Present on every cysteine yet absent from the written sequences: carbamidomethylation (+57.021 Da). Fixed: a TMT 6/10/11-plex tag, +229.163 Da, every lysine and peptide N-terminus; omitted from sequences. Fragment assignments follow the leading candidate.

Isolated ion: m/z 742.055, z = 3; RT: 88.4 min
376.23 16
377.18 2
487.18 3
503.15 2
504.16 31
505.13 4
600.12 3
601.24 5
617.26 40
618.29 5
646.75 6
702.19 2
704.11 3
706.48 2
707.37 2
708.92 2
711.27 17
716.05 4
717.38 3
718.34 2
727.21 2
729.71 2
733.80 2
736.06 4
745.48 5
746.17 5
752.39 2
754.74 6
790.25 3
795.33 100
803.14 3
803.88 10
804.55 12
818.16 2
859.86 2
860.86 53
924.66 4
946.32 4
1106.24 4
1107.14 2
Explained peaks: y1 (376.23), y2 (504.16), y3 (617.26), b6 (946.32), b7 (1106.24), b8^2 (646.75), b9^2 (711.27), b10^2 (754.74), b11^2 (804.55), b12^2 (860.86), y2-NH3 (487.18), b9-H2O^2 (702.19), b11-H2O^2 (795.33), prec-H2O^3 (736.06), y1+i (377.18), y2+i (505.13), y3+i (618.29), b7+i (1107.14)
Candidates, best first:
- LETMNQCWESVLQK: near certain
Modified residues: only the fixed ones
Intensity explained: 82%
Bond coverage: 8 of 13
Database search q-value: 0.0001

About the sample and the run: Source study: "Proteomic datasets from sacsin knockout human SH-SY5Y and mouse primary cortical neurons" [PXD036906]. Derived from Mus musculus. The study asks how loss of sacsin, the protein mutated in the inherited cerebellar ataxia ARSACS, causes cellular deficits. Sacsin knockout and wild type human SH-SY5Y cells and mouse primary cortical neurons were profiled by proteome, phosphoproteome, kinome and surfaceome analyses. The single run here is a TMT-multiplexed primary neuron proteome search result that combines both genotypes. Protease used: trypsin. Peptides were fragmented with CID. Fragments were measured at unit resolution, so match them within 0.5 m/z.